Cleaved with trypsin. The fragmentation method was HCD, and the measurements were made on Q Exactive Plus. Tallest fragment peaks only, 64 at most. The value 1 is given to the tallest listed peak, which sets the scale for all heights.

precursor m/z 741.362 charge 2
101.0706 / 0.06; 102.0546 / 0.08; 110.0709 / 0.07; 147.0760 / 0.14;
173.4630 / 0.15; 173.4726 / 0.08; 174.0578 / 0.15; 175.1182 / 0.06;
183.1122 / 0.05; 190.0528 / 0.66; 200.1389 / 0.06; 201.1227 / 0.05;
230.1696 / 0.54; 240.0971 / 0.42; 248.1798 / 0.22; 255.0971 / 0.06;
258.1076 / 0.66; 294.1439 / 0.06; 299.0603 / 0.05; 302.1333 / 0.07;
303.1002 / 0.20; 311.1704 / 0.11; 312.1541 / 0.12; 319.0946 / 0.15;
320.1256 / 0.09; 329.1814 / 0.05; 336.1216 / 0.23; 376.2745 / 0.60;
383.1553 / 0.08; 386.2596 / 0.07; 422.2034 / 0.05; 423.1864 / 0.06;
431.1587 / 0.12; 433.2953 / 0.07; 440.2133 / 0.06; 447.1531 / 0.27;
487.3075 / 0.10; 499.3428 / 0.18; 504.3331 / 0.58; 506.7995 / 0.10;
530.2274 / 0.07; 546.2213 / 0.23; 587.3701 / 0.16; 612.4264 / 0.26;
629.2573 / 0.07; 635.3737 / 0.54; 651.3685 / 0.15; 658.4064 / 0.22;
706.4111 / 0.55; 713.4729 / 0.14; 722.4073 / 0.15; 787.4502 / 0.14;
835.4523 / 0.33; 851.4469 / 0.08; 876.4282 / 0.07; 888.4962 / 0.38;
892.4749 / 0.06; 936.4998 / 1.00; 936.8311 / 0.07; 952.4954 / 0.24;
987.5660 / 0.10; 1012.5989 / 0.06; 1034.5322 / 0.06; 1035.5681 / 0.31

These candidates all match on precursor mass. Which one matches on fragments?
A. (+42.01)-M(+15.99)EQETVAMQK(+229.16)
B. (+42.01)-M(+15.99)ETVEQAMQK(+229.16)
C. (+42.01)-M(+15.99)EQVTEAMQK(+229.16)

Choice C ((+42.01)-M(+15.99)EQVTEAMQK(+229.16)).

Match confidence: 99%
Peak labels: {"376.27": "y1", "504.33": "y2", "635.37": "y3", "706.41": "y4", "835.45": "y5", "936.50": "y6", "1035.57": "y7", "190.05": "b1", "319.09": "b2", "447.15": "b3", "546.22": "b4", "487.31": "y2-17", "255.10": "b2-64", "383.16": "b3-64", "629.26": "b5-18", "183.11": "VT-18 internal", "201.12": "VT internal", "240.10": "EQ-18 internal", "258.11": "EQ internal", "302.13": "TEA internal", "311.17": "QVT-18 internal", "329.18": "QVT internal", "101.07": "immonium Q", "102.05": "immonium E", "230.17": "tag ion"}